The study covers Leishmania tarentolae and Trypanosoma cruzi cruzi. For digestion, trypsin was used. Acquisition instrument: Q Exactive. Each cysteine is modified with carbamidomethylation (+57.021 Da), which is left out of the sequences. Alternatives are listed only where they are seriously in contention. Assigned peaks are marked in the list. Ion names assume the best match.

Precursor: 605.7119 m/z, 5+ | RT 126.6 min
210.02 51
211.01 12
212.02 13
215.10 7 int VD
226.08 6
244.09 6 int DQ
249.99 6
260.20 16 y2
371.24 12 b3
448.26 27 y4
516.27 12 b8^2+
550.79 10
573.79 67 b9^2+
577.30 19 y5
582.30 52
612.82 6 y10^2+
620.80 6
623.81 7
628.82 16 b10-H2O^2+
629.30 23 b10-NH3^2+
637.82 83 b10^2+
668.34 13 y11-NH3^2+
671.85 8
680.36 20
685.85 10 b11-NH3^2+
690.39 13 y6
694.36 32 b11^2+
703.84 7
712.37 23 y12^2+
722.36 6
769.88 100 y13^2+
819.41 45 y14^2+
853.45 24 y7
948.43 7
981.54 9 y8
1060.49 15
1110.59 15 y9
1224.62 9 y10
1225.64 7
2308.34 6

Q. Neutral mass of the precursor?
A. Applying (m/z − 1.00728) × 5 yields 3023.523 Da.

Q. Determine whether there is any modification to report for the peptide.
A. Nope.

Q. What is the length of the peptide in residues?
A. Residues: 25.

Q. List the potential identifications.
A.
* TIRKPCQFDQIVDAQNEKYIEGMLK, confident